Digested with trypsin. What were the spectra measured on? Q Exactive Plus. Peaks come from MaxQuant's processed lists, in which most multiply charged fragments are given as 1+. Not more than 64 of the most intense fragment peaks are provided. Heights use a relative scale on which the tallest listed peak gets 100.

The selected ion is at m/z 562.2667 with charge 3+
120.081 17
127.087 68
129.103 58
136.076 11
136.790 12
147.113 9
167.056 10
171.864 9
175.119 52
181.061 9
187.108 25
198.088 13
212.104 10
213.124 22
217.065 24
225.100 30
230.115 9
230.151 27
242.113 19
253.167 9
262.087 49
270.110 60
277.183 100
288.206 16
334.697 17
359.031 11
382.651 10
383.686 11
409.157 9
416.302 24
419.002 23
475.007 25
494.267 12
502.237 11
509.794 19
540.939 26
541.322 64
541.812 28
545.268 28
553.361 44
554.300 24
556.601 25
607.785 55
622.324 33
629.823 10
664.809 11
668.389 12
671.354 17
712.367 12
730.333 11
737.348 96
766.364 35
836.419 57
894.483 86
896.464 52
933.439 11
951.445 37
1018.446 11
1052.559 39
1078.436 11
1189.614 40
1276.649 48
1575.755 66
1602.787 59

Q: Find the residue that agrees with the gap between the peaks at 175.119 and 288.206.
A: The step is 113.087; leucine or isoleucine (L/I) has residue mass 113.084 and matches it.

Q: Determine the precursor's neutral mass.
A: Subtract 1.00728 from the m/z and multiply the result by 3: 1683.778 Da.

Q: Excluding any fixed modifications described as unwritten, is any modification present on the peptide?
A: Yes, oxidation on M1.

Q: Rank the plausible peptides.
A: M(ox)NFSHGTPEDHKLR
Estimated probability: 0.99

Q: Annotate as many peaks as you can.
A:
  277.183 y4++
  894.483 y7+
  175.119 y1+
  262.087 b2+
  1276.649 y11+
  553.361 y4+
  1189.614 y10+
  1052.559 y9+
  540.939 prec-CH4SO+++
  556.601 prec-NH3+++
  416.302 y3+
  120.081 immonium F
  334.697 y5++
  288.206 y2+
  198.088 b2-CH4SO+
  712.367 y12++
  668.389 y5+
  629.823 y11-H2O++
  409.157 b3+

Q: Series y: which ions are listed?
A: y1, y2, y3, y4, y5, y7, y9, y10, y11 and y12.

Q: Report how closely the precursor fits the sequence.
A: The expected m/z is 562.2669, making the error -0.3 ppm.